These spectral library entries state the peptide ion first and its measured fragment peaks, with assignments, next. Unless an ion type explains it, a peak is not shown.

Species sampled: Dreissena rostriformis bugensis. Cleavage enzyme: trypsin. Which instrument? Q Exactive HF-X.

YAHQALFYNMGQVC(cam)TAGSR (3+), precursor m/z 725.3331
mz[101.071]=9 = immonium Q
mz[104.053]=20 = immonium M
mz[110.071]=47 = immonium H
mz[120.081]=48 = immonium F
mz[136.076]=86 = immonium Y
mz[175.119]=28 = y1+
mz[186.088]=11 = GQ internal
mz[246.092]=7 = NM internal
mz[266.125]=10 = HQ internal
mz[278.113]=19 = YN internal
mz[319.173]=21 = y3+
mz[372.167]=14 = b3+
mz[390.208]=20 = y4+
mz[425.184]=7 = FYN internal
mz[491.255]=35 = y5+
mz[500.222]=15 = b4+
mz[571.261]=25 = b5+
mz[634.260]=7 = y6-NH3+
mz[651.287]=100 = y6+
mz[684.350]=34 = b6+
mz[750.357]=73 = y7+
mz[803.414]=10 = a7+
mz[831.411]=50 = b7+
mz[861.382]=7 = y8-NH3+
mz[878.416]=21 = y8+
mz[918.411]=17 = y9-NH3+
mz[935.433]=78 = y9+
mz[994.482]=20 = b8+
mz[1066.473]=19 = y10+
mz[1108.532]=23 = b9+
mz[1180.514]=10 = y11+
Posterior probability: 99%

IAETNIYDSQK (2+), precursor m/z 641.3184
mz[101.071]=34 = immonium Q
mz[102.056]=24 = immonium E
mz[129.102]=94 = y1-H2O+
mz[130.087]=26 = y1-NH3+
mz[136.076]=50 = immonium Y
mz[147.113]=47 = y1+
mz[157.133]=96 = a2+
mz[185.129]=100 = b2+
mz[302.136]=12 = AET internal
mz[314.172]=21 = b3+
mz[329.184]=16 = TNI internal
mz[362.204]=48 = y3+
mz[477.231]=57 = y4+
mz[622.288]=13 = y5-H2O+
mz[624.336]=20 = b6-H2O+
mz[753.383]=43 = y6+
mz[867.425]=35 = y7+
mz[968.468]=62 = y8+
mz[1079.510]=18 = y9-H2O+
mz[1097.508]=59 = y9+
mz[1168.545]=45 = y10+
Posterior probability: 99%

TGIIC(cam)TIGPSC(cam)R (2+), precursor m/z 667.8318
mz[133.043]=14 = immonium C(cam)
mz[159.076]=11 = b2+
mz[175.119]=33 = y1+
mz[244.165]=12 = a3+
mz[272.162]=62 = b3+
mz[357.158]=9 = IC(cam)T-H2O internal
mz[375.167]=8 = IC(cam)T internal
mz[387.189]=15 = y7-NH3++
mz[519.235]=32 = y4+
mz[559.231]=11 = y5-NH3+
mz[576.256]=81 = y5+
mz[689.341]=38 = y6+
mz[790.387]=53 = y7+
mz[950.419]=100 = y8+
mz[1063.499]=47 = y9+
Posterior probability: 99%